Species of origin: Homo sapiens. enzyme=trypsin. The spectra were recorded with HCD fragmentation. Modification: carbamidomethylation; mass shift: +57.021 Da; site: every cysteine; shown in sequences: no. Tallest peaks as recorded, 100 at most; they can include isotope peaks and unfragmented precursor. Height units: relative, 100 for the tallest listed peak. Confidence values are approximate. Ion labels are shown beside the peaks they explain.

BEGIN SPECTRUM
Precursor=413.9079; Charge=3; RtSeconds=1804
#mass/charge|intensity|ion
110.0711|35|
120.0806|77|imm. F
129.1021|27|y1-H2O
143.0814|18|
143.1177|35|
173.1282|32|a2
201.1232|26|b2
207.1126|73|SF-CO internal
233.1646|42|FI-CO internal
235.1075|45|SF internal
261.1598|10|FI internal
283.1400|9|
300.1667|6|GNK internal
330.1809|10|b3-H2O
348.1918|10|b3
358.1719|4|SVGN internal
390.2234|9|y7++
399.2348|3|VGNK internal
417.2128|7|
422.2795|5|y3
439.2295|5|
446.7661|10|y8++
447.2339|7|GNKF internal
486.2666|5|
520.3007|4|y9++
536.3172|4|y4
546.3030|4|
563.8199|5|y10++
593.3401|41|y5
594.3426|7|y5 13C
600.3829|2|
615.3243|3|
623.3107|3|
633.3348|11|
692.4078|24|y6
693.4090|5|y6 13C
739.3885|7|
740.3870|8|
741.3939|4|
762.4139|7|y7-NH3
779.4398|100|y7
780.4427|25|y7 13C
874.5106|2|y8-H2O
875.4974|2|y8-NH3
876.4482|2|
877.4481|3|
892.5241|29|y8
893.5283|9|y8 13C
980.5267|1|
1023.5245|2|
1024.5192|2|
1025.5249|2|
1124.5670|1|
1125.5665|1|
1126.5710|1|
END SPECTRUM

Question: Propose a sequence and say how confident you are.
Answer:
  LSFISVGNKFK [0.99]

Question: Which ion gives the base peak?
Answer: m/z 779.4398 is identified as y7, representing the last 7 residues (SVGNKFK), charge 1+.

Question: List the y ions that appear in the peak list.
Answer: y3, y4, y5, y6, y7, y8, y9 and y10.

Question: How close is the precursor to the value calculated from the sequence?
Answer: Computed m/z 413.9080, giving -0.4 ppm error.

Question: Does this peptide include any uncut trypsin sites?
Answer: The count is 1, after K9.